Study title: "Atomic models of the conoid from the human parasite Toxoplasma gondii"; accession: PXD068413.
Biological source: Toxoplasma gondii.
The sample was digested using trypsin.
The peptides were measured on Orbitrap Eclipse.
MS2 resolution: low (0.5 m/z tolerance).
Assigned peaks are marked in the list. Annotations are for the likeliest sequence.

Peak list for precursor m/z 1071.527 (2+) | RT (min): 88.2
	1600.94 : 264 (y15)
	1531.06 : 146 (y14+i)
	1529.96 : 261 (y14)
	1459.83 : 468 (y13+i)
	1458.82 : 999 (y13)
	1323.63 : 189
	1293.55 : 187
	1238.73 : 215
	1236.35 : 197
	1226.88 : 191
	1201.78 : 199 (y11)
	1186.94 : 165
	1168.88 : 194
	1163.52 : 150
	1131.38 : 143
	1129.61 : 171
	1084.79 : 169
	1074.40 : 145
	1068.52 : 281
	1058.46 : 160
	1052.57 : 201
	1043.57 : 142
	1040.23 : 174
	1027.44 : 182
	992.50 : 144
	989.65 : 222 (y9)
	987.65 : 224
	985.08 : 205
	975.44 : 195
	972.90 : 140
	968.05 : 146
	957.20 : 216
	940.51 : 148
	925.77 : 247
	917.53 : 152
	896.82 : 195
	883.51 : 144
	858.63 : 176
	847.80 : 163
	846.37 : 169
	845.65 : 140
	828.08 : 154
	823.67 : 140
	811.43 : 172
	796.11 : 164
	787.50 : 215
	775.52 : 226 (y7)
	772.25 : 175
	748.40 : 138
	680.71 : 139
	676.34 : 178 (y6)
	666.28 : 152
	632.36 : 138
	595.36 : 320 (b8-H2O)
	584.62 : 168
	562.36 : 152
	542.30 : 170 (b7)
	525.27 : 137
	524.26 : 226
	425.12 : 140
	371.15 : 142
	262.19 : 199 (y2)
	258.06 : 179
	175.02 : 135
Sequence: DGLGAGAAAPC[Carbamidomethyl]LVVDVEGIDSR (confidence 0.90)
PTMs: carbamidomethylation on C11
Calculated monoisotopic mass: 2141.0423 Da
Cleavages seen: 8 of 21